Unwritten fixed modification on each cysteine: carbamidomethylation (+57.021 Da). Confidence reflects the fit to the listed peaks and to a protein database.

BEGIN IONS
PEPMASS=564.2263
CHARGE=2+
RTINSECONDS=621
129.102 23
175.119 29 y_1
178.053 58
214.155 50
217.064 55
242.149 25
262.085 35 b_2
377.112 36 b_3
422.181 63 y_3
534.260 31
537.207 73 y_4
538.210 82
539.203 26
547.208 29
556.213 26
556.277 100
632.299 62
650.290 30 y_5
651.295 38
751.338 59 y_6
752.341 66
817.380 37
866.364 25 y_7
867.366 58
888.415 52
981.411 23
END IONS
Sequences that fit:
  M(ox)NDTIDSCR (prob. 0.99)
Modifications: oxidation on M1; Molecular formula: C41H70N14O19S2; Precursor error: -0.2 ppm; Explained intensity: 29%; Precursor neutral mass: 1126.438 Da

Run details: Sample details: material: biological traces on historical clothing; extract: SDS-PAGE single band, trypsin digest. The sample was digested using trypsin. MS used: Orbitrap Astral.